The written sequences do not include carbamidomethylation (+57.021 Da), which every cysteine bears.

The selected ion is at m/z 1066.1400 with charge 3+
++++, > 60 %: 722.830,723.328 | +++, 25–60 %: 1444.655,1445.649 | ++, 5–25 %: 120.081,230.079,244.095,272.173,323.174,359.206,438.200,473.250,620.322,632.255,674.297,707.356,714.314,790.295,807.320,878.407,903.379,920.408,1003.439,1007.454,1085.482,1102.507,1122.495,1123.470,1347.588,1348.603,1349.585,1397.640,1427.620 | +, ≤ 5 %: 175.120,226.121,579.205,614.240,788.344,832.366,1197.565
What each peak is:
* 120.081 = immonium F
* 175.120 = y1
* 226.121 = int. PQ
* 230.079 = b2
* 244.095 = int. QD
* 272.173 = y2
* 323.174 = int. PPQ
* 359.206 = y3
* 438.200 = int. PPQD
* 473.250 = y4
* 579.205 = b5
* 620.322 = y5
* 674.297 = y12^2
* 707.356 = y6
* 714.314 = y13-NH3^2
* 722.830 = y13^2
* 723.328 = y13^2 M+1
* 790.295 = b7-NH3
* 807.320 = b7
* 878.407 = y8
* 903.379 = b8-NH3
* 920.408 = b8
* 1003.439 = b9-H2O
* 1007.454 = y9
* 1102.507 = b10-H2O
* 1122.495 = y10
* 1347.588 = y12
* 1348.603 = y12 M+1
* 1427.620 = y13-NH3
* 1444.655 = y13
* 1445.649 = y13 M+1
Likeliest peptide: DNSDFDLLTVSETAN[Deamidated]EPPQDEGNSFNSPR (confidence 85%) / DNSDFDLLTVSETANEPPQDEGNSFNSPR as its M+1 isotope (confidence 10%)
Deamidation and a 13C precursor both add about 1 Da.
Modifications: deamidation on N15
Theoretical neutral mass: 3195.3752 Da
Mass error: +7.2 ppm
Share of listed intensity explained: 90%
Backbone bonds with an ion: 15 of 28
Species: Homo sapiens
Neutral mass: 3195.398 Da
Order not shown by the fragments: D1-N2, S3-F5, D6-L7, T9-E16, P18-Q19, G22-N23

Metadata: The analysed material came from Homo sapiens. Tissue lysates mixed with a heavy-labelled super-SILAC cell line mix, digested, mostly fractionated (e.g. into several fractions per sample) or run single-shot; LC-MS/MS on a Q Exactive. Conditions of this sample: strain: HMEC; material: cell line. The digestion used trypsin. Tandem mass spectra were obtained by HCD.